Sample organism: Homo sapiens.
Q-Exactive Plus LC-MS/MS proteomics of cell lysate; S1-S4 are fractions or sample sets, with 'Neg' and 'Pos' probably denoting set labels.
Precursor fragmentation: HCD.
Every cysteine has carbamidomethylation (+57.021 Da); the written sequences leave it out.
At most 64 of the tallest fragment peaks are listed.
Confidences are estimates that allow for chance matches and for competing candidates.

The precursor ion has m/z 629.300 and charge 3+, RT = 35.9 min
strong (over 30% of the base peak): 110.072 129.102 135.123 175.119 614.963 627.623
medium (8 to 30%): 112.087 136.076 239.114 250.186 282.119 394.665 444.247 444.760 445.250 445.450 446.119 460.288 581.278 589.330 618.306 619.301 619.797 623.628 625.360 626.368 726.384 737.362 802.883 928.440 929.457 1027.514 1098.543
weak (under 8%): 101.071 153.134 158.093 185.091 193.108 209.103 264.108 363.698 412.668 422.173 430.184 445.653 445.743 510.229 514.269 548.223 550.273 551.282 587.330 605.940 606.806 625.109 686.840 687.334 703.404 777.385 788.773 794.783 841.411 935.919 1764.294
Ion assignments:
175.119  y1 +R
460.288  y4 +ATL
589.330  y5 +E
726.384  y6 +H
363.698  y6^2+
841.411  y7 +D
928.440  y8 +S
1027.514  y9 +V
514.269  y9^2+
1098.543  y10 +A
618.306  y11^2+ +H
686.840  y12^2+ +H
737.362  y13^2+ +T
802.883  y14^2+ +M
581.278  y15^3+ +H
282.119  b2 +[+43.0058]-TH
394.665  b6^2+
430.184  b7^2+ +A
158.093  y1-NH3
264.108  b2-H2O
623.628  parent-NH3^3+
209.103  int. HA
239.114  int. TH
110.072  imm H
112.087  imm R-NH3
Potential peptides:
1) [+43.0058]-THMTHHAVSDHEATLR, very likely, 90%
PTMs: carbamylation on the N-terminus
Molecular formula: C77H120N28O26S
Matched intensity: 48%
Cleavages seen: 13 of 15
Measured neutral mass: 1884.878 Da